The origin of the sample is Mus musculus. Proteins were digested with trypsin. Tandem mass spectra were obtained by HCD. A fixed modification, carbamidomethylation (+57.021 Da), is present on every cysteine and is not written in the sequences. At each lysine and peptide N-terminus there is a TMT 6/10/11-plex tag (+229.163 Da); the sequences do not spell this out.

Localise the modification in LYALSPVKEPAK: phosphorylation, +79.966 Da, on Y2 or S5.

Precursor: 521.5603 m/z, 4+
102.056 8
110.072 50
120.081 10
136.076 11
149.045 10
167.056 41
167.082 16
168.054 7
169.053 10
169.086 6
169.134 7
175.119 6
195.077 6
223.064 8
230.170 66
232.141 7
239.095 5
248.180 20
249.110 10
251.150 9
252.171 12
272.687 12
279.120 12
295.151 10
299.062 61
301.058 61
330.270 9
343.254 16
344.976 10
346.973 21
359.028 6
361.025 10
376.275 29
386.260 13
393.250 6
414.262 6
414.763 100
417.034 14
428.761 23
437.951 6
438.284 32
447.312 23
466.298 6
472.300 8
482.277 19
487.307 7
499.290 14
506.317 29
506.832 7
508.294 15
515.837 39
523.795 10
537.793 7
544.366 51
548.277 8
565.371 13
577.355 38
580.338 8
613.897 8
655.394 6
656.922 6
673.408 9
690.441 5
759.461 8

The peptide is LYALS(+79.97)PVKEPAK, with the modification on S5. b2 at 506.317, b3 at 577.355 and b4 at 690.441 can be explained by S5 but not by Y2.

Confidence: 99%
Explained peaks:
- 376.275: y1 +K
- 447.312: y2 +A
- 544.366: y3 +P
- 272.687: y3++
- 673.408: y4 +E
- 515.837: y5++ +K
- 565.371: y6++ +V
- 613.897: y7++ +P
- 343.254: b1 +L
- 506.317: b2 +Y
- 577.355: b3 +A
- 690.441: b4 +L
- 655.394: y4-H2O
- 506.832: y5-H2O++
- 759.461: b5-H3PO4
- 656.922: b8-H3PO4++
- 102.056: E immonium
- 136.076: Y immonium
- 230.170: cleaved tag